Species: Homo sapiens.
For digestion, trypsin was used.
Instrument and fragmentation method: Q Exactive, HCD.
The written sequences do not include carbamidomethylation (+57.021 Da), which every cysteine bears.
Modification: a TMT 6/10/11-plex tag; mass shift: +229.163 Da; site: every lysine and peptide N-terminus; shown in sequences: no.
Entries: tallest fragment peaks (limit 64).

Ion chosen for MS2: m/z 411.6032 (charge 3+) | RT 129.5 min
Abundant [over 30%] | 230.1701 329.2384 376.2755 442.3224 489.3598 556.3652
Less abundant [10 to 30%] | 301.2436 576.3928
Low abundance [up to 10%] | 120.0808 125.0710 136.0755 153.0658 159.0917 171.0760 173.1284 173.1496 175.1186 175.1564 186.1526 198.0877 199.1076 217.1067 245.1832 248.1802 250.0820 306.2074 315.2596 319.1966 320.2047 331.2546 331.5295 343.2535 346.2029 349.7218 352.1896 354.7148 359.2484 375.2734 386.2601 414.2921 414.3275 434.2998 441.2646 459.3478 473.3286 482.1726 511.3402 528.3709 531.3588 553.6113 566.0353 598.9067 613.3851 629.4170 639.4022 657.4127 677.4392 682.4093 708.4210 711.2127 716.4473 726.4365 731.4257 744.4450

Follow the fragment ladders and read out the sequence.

A neutral mass of 1231.788 Da follows from the precursor at m/z 411.6032 with charge 3+.

y series, C-terminal end first, starting from the mass of water plus a proton (19.018):
y1 376.2755: +357.2577 = K(+229.16)
y2 489.3598: +113.0843 = L/I
y3 576.3928: +87.0330 = S
y4 677.4392: +101.0464 = T
The last y ion falls 555.36 short of MH+, which corresponds to a gap, not read here

b series, read from the N-terminus, beginning at a proton (1.007):
b1 329.2384: +328.2311 = V with the terminal +229.16
b2 442.3224: +113.0840 = L/I
b3 556.3652: +114.0428 = N
b4 657.4127: +101.0475 = T
b5 744.4450: +87.0323 = S
Subtract the last b ion from the whole peptide (MH+, less water): 470.34 = a mass that would fit K(+229.16) + L/I

Answer: the peptide is VLNTSLK, with calculated mass 1231.791 Da. Telling L from I takes more than these masses.

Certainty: very high
Matched peaks: y1 +K 376.2755, y2 +L 489.3598, y2^2+ 245.1832, y3 +S 576.3928, y4 +T 677.4392, b1 +V 329.2384, b2 +L 442.3224, b3 +N 556.3652, b4 +T 657.4127, b5 +S 744.4450, y1-NH3 359.2484, b4-H2O 639.4022, b5-H2O 726.4365, a1 301.2436, a2 414.3275, a3 528.3709, a4 629.4170, a5 716.4473, intact tag 230.1701